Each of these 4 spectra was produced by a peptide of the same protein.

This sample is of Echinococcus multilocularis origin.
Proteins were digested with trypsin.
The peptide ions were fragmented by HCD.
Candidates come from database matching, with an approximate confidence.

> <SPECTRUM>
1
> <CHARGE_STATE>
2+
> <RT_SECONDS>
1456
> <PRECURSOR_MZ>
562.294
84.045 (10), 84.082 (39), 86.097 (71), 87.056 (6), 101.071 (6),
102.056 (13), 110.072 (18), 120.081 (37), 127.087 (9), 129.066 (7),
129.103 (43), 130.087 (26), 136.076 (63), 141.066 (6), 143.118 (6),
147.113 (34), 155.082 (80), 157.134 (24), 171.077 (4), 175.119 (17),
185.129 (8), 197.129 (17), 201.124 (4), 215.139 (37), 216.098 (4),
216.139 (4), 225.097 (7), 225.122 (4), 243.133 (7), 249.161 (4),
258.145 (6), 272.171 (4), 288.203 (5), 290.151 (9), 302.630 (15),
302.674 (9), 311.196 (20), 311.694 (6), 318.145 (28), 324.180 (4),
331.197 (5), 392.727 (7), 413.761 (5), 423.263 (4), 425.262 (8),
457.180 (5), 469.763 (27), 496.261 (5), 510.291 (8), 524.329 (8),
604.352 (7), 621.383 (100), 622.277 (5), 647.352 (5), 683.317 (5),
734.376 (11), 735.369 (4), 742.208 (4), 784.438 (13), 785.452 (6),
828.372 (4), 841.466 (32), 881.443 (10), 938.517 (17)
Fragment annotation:
| m/z | ion |
|---|---|
| 84.05 | E-18 immonium |
| 84.08 | K-17 immonium |
| 86.10 | L/I immonium |
| 102.06 | a1 |
| 110.07 | H immonium |
| 120.08 | F immonium |
| 129.10 | y1-18 |
| 130.09 | y1-17 |
| 136.08 | Y immonium |
| 147.11 | y1 |
| 215.14 | a2 |
| 225.12 | b2-18 |
| 243.13 | b2 |
| 324.18 | y5^2 |
| 423.26 | y3 |
| 510.29 | y4 |
| 647.35 | y5 |
| 683.32 | b6-18 |
| 734.38 | y6 |
| 881.44 | y7 |
Peptide call: ELFSHSYIK (prob. 99%)
Apparently also in the isolation window: LAPGYPVHLR/2 at m/z 561.82, with y1 175.12, b2 185.13, y2 288.20, y3 425.26, y4 524.33, y5 621.38, y7 841.47, y8 938.52

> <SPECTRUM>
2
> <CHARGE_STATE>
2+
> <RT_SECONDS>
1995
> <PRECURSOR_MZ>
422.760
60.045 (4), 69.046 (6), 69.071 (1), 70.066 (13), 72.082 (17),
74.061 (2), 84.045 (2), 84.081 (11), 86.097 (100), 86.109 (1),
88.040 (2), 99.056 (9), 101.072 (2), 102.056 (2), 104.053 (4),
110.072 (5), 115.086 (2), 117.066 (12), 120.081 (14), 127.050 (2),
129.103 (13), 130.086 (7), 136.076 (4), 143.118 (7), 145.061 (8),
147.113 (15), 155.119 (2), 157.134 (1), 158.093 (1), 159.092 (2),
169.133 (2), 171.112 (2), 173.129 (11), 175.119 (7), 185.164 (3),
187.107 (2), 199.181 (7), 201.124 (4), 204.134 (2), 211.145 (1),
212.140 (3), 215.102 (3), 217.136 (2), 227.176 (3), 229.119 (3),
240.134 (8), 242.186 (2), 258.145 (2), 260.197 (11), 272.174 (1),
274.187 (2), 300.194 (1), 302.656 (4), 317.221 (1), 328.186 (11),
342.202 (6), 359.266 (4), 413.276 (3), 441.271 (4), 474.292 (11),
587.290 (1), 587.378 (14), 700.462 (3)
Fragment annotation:
| m/z | ion |
|---|---|
| 60.05 | S immonium |
| 72.08 | V immonium |
| 84.08 | K-17 immonium |
| 86.10 | L/I immonium |
| 88.04 | D immonium |
| 117.07 | a2 |
| 127.05 | b2-18 |
| 129.10 | y1-18 |
| 130.09 | y1-17 |
| 145.06 | b2 |
| 147.11 | y1 |
| 173.13 | internal-SL-28 |
| 187.11 | internal-DV-28 |
| 199.18 | internal-LL-28 |
| 201.12 | internal-SL |
| 215.10 | internal-DV |
| 227.18 | internal-LL |
| 229.12 | internal-LD |
| 240.13 | b3-18 |
| 242.19 | y2-18 |
| 258.15 | b3 |
| 260.20 | y2 |
| 328.19 | internal-LDV |
| 342.20 | internal-LLD |
| 359.27 | y3 |
| 441.27 | internal-LLDV |
| 474.29 | y4 |
| 587.38 | y5 |
| 700.46 | y6 |
Peptide call: GSLLDVIK (prob. 99%)

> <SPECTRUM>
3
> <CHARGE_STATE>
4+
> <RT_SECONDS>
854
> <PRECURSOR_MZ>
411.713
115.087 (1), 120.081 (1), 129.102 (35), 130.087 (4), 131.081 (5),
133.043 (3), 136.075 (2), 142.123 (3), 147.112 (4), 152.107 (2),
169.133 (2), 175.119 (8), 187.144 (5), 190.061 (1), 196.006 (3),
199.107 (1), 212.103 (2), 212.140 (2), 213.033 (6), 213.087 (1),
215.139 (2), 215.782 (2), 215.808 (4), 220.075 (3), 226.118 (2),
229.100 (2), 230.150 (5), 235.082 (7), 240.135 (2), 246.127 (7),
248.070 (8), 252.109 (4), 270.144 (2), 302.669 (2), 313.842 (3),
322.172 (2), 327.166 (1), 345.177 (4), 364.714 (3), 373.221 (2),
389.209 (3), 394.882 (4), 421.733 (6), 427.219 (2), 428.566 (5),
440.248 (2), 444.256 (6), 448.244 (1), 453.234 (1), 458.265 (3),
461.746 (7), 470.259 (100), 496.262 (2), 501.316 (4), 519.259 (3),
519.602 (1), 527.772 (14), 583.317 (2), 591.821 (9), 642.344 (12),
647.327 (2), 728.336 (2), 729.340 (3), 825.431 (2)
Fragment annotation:
| m/z | ion |
|---|---|
| 133.04 | C(cam) immonium |
| 175.12 | y1 |
| 187.14 | internal-LT-28 |
| 199.11 | internal-PT |
| 212.10 | internal-PN |
| 212.14 | internal-TK-18 |
| 213.09 | internal-DP |
| 215.14 | internal-LT |
| 220.08 | a2 |
| 230.15 | internal-TK |
| 248.07 | b2 |
| 270.14 | internal-PTA |
| 313.84 | y8^3 |
| 327.17 | internal-TKD-18 |
| 345.18 | internal-TKD |
| 364.71 | y6^2 |
| 394.88 | y10^3 |
| 421.73 | y7^2 |
| 428.57 | y11^3 |
| 444.26 | y4 |
| 461.75 | y8-17^2 |
| 470.26 | y8^2 |
| 496.26 | internal-PNQR |
| 519.26 | y9-17^2 |
| 519.60 | y13^3 |
| 527.77 | y9^2 |
| 591.82 | y10^2 |
| 642.34 | y11^2 |
| 825.43 | y7-17 |
Peptide call: SC[Carbamidomethyl]LTKDPNQRPTAR (prob. 99%)

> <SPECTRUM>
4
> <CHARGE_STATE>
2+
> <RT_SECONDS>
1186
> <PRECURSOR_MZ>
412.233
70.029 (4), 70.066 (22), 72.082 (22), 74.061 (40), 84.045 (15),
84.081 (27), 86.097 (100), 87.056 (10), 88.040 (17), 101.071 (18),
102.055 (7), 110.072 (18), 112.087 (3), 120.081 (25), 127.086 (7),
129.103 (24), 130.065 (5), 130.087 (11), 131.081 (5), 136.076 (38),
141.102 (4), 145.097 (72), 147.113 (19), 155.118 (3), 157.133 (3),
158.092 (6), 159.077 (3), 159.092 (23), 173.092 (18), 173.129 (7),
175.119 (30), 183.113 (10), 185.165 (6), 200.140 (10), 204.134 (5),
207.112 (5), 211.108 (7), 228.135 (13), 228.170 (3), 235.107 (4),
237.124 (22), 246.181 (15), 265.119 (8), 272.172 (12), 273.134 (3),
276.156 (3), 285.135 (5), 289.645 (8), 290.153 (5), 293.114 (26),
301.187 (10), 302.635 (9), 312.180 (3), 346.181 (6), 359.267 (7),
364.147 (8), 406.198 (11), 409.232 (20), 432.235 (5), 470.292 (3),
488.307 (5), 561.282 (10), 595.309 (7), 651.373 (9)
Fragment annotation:
| m/z | ion |
|---|---|
| 72.08 | V immonium |
| 74.06 | a1 |
| 84.05 | E-18 immonium |
| 84.08 | K-17 immonium |
| 86.10 | L/I immonium |
| 102.06 | E immonium |
| 129.10 | y1-18 |
| 130.09 | y1-17 |
| 136.08 | Y immonium |
| 145.10 | a2 |
| 147.11 | y1 |
| 173.09 | b2 |
| 207.11 | internal-AY-28 |
| 228.17 | y2-18 |
| 235.11 | internal-AY |
| 246.18 | y2 |
| 265.12 | internal-YE-28 |
| 293.11 | internal-YE |
| 359.27 | y3 |
| 406.20 | internal-YEI |
| 488.31 | y4 |
| 651.37 | y5 |
Peptide call: TAYEIVK (prob. 99%)

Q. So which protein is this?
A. non-specific serine/threonine protein kinase (EmuJ_000971600, A0A068YIA4).

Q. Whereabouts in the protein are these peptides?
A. TAYEIVK (23-29), GSLLDVIK (108-115), SCLTKDPNQRPTAR (283-296), ELFSHSYIK (297-305).

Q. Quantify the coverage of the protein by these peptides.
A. The protein has 606 residues and they cover 38 of them (6%).